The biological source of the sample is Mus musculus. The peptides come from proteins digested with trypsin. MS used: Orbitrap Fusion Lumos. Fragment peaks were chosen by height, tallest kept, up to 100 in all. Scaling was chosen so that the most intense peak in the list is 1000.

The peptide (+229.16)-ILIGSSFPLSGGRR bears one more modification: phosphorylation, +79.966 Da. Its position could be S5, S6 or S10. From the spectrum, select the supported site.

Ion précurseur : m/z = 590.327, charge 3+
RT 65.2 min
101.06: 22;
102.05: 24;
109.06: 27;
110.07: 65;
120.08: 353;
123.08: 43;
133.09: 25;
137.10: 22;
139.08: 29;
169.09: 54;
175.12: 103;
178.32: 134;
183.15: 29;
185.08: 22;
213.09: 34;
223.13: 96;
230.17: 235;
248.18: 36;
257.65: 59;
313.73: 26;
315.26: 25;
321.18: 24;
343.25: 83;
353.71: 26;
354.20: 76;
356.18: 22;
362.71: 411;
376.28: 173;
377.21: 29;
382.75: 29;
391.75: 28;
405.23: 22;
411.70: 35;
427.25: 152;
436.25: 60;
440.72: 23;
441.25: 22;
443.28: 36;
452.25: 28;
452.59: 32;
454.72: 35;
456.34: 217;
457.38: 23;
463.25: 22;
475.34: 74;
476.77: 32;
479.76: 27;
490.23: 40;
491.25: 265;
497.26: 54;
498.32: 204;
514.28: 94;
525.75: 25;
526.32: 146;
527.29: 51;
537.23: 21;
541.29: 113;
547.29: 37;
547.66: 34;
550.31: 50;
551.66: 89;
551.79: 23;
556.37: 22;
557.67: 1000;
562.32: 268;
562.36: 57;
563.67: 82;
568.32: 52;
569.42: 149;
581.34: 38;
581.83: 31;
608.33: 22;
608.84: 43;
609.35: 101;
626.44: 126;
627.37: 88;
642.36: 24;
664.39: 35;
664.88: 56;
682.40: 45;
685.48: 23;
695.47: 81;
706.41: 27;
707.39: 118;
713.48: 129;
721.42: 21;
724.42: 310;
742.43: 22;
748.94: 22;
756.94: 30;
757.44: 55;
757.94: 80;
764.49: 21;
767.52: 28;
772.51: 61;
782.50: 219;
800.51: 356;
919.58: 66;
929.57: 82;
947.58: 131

Site: S10. Peptide: (+229.16)-ILIGSSFPLS(+79.97)GGRR. The assignment to S10 agrees with y7++ at 411.70, b6 at 800.51 and b7 at 947.58, while the assignment to S6 does not. Ion(s) b5 at 713.48, b6 at 800.51 and b7 at 947.58: match for S10, no match for S5.

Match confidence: 0.99
Annotation: imm F at 120.08, y1 at 175.12, y4++ at 223.13, tag ion at 230.17, y5-H3PO4++ at 257.65, a1 at 315.26, b1 at 343.25, y7-H3PO4++ at 362.71, y7++ at 411.70, y4-H2O at 427.25, y8-H3PO4++ at 436.25, b2 at 456.34, y9-H3PO4++ at 479.76, y5-H3PO4 at 514.28, y11-H3PO4++ at 551.79, prec-H3PO4+++ at 557.67, b3 at 569.42, y12-H3PO4++ at 608.33, b4 at 626.44, y6-H3PO4 at 627.37, y13-H3PO4++ at 664.88, a5 at 685.48, b5-H2O at 695.47, b5 at 713.48, y7-H3PO4 at 724.42, b13-H3PO4++ at 748.94, a6 at 772.51, b6-H2O at 782.50, b6 at 800.51, a7 at 919.58, b7-H2O at 929.57, b7 at 947.58